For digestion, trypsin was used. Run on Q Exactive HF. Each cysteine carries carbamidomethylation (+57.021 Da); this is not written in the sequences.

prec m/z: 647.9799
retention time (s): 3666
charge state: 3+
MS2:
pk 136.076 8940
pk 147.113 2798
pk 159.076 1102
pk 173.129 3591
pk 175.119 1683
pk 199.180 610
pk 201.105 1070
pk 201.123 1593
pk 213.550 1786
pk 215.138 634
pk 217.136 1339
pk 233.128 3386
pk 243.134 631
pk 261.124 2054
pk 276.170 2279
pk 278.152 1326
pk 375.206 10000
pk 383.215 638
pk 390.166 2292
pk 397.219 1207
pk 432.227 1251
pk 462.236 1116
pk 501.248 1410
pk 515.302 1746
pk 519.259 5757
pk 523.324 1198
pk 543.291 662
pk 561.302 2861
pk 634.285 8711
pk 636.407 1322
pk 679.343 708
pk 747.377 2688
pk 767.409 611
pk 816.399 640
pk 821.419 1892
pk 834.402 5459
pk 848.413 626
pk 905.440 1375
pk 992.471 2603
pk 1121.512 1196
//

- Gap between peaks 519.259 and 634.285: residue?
  It works out to 115.026, which fits aspartate (D) (residue mass 115.027).

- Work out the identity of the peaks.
  147.113 → y1
278.152 → y2
375.206 → y3
462.236 → y4
519.259 → y5
634.285 → y6
747.377 → y7
834.402 → y8
905.440 → y9
992.471 → y10
1121.512 → y11
276.170 → b2
561.302 → b5
821.419 → b7
261.124 → y2-NH3
501.248 → y5-H2O
816.399 → y8-H2O
543.291 → b5-H2O
159.076 → internal-SA
173.129 → internal-SI-CO
201.123 → internal-SI
390.166 → internal-PYE
136.076 → imm. Y

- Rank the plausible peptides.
  1) FKLGDPYESASIDGSPMK - 99%

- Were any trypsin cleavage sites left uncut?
  1, located after K2.

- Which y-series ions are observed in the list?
  y1, y2, y3, y4, y5, y6, y7, y8, y9, y10 and y11.